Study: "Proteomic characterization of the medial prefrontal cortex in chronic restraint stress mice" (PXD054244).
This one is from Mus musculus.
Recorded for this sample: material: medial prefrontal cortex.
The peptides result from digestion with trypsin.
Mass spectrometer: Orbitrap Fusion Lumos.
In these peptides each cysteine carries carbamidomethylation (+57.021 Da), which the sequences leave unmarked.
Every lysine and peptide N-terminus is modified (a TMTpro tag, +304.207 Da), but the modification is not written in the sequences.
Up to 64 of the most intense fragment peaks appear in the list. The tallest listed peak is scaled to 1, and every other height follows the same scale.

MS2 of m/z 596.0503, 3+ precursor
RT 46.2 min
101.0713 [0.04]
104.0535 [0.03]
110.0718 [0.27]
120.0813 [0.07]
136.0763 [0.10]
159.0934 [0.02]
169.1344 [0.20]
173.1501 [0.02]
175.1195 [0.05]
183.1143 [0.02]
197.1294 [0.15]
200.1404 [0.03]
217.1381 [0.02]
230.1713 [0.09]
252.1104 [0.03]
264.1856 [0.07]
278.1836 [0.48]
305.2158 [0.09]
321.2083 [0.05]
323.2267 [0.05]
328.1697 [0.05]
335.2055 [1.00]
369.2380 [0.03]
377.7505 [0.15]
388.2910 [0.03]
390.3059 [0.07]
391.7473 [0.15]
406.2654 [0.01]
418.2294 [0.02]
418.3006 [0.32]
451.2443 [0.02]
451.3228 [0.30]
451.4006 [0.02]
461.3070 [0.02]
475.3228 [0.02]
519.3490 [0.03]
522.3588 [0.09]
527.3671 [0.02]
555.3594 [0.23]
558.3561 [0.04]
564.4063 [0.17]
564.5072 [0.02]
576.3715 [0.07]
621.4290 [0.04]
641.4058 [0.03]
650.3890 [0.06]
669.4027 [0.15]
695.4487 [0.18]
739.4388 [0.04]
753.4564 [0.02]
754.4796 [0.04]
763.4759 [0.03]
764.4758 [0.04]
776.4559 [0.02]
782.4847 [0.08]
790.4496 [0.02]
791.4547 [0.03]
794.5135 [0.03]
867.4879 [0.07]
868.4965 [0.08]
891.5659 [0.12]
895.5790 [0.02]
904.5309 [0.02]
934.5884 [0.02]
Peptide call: IHNLIPVMLK (confident)
Molecular formula: C71[13C]14H146N16[15N]4O18S; Explained intensity: 71%; Backbone bonds with an ion: 9 of 9; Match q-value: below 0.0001; Organism: Mus musculus; Stretches of unproven order: none
Peaks accounted for: 104.0535 imm. M, 110.0718 imm. H, 169.1344 PV-28 internal, 197.1294 PV internal, 252.1104 HN internal, 278.1836 b2(2+), 305.2158 intact tag, 328.1697 PVM internal, 335.2055 b3(2+), 390.3059 a1, 391.7473 b4(2+), 418.3006 b1, 451.3228 y1, 527.3671 a2, 555.3594 b2, 564.4063 y2, 641.4058 a3, 669.4027 b3, 695.4487 y3, 764.4758 b4-18, 782.4847 b4, 794.5135 y4, 891.5659 y5, 895.5790 b5